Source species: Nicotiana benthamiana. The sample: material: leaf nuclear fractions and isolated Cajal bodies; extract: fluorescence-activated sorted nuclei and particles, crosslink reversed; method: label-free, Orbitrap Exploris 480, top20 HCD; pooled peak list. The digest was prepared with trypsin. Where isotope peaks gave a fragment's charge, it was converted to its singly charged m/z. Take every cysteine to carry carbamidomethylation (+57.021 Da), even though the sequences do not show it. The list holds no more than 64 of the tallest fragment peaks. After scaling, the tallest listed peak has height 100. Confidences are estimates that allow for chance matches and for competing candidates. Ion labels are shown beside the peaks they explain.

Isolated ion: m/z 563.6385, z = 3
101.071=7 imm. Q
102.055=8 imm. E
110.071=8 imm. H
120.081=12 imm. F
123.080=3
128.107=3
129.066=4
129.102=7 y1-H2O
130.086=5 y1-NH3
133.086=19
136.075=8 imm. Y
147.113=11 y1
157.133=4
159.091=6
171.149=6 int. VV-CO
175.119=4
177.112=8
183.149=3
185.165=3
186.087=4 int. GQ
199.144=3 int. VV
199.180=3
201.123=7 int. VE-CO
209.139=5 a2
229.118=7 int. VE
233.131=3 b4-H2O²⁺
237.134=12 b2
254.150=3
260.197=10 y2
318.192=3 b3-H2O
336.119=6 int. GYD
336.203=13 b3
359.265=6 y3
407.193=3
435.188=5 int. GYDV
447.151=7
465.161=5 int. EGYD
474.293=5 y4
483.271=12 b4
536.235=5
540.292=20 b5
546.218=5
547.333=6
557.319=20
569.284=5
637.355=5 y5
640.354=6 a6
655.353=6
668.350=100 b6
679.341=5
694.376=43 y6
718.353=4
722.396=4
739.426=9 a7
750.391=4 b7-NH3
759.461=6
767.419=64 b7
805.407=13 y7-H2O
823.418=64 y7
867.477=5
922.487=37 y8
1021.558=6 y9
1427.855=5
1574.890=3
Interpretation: HVVFGQVVEGYDVIK
Reliability: very strong
Alternative assignments: nothing close
Modified residues: none
Calculated mass: 1687.8934 Da
Mass error: +0.2 ppm
Explained intensity: 79%
Bonds covered: 13 of 14
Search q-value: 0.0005
Stretches of unproven order: H1-V2